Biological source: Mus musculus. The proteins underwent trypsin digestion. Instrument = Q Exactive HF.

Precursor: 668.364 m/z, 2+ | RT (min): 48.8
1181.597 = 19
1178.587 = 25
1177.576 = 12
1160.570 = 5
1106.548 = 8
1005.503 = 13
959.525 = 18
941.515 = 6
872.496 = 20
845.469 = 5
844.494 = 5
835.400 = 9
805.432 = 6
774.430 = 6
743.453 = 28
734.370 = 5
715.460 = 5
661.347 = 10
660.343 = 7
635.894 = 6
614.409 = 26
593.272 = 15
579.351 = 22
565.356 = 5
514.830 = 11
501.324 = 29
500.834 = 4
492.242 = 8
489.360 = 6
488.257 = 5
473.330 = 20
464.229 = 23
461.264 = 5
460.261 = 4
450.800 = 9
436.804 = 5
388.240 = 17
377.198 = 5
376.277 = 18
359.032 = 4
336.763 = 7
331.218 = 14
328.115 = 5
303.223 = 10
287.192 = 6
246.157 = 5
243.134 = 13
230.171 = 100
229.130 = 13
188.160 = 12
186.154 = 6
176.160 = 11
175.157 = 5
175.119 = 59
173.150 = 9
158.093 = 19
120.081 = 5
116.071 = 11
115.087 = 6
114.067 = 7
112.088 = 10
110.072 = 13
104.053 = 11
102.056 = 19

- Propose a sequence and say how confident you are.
  (tmt)-TGILEESMAR
Match confidence: near certain

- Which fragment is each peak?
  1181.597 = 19 [?]
1178.587 = 25 [?]
1177.576 = 12 [?]
1160.570 = 5 [?]
1106.548 = 8 [?]
1005.503 = 13 [y9]
959.525 = 18 [b7]
941.515 = 6 [b7-H2O]
872.496 = 20 [b6]
845.469 = 5 [?]
844.494 = 5 [a6]
835.400 = 9 [y7]
805.432 = 6 [?]
774.430 = 6 [?]
743.453 = 28 [b5]
734.370 = 5 [?]
715.460 = 5 [a5]
661.347 = 10 [?]
660.343 = 7 [?]
635.894 = 6 [?]
614.409 = 26 [b4]
593.272 = 15 [y5]
579.351 = 22 [?]
565.356 = 5 [?]
514.830 = 11 [?]
501.324 = 29 [b3]
500.834 = 4 [?]
492.242 = 8 [?]
489.360 = 6 [?]
488.257 = 5 [?]
473.330 = 20 [a3]
464.229 = 23 [y4]
461.264 = 5 [?]
460.261 = 4 [?]
450.800 = 9 [?]
436.804 = 5 [?]
388.240 = 17 [b2]
377.198 = 5 [y3]
376.277 = 18 [?]
359.032 = 4 [?]
336.763 = 7 [?]
331.218 = 14 [b1]
328.115 = 5 [?]
303.223 = 10 [a1]
287.192 = 6 [?]
246.157 = 5 [y2]
243.134 = 13 [internal LE]
230.171 = 100 [intact tag]
229.130 = 13 [y2-NH3]
188.160 = 12 [?]
186.154 = 6 [?]
176.160 = 11 [?]
175.157 = 5 [?]
175.119 = 59 [y1]
173.150 = 9 [?]
158.093 = 19 [y1-NH3]
120.081 = 5 [?]
116.071 = 11 [?]
115.087 = 6 [?]
114.067 = 7 [?]
112.088 = 10 [Imm-R-NH3]
110.072 = 13 [?]
104.053 = 11 [Imm-M]
102.056 = 19 [Imm-E]